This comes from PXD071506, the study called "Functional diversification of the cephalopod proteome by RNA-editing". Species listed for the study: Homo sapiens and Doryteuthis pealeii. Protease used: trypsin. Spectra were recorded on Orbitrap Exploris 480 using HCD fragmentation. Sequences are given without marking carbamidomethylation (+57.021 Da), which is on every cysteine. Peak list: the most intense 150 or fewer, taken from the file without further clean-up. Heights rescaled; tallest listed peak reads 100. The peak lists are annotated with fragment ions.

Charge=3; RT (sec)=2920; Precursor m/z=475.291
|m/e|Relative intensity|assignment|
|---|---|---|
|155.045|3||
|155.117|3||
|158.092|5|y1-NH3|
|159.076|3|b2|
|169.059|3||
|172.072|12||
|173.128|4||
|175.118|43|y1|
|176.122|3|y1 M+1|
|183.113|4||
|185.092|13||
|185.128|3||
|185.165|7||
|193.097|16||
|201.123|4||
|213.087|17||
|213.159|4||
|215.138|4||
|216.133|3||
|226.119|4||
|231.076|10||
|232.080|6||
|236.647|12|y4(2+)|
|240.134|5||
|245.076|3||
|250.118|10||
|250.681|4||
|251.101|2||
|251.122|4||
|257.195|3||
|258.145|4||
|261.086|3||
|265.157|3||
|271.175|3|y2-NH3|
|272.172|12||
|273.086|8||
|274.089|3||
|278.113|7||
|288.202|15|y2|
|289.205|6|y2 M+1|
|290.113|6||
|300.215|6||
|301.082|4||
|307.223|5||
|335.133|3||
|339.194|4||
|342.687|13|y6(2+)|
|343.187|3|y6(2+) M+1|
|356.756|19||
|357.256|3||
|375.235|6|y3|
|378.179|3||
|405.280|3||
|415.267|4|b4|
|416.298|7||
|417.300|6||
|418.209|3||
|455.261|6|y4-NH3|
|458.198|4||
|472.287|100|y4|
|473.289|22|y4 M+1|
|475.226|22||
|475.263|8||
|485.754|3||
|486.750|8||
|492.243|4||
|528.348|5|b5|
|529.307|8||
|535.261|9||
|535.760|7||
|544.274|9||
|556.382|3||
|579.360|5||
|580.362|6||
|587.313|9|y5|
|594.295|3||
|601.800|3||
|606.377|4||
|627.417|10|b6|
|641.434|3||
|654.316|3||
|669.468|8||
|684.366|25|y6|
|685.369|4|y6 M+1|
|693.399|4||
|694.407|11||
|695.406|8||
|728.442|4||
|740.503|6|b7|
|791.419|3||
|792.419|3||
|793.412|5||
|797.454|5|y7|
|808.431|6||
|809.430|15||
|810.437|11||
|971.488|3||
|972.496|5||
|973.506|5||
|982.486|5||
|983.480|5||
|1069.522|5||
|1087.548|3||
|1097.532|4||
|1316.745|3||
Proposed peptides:
1. ASKKIVLPDPSIR, 99%
Chemical formula: C64H114N18O18; Calculated mass: 1422.8558 Da; Intensity explained: 39%; Bond coverage: 10 of 12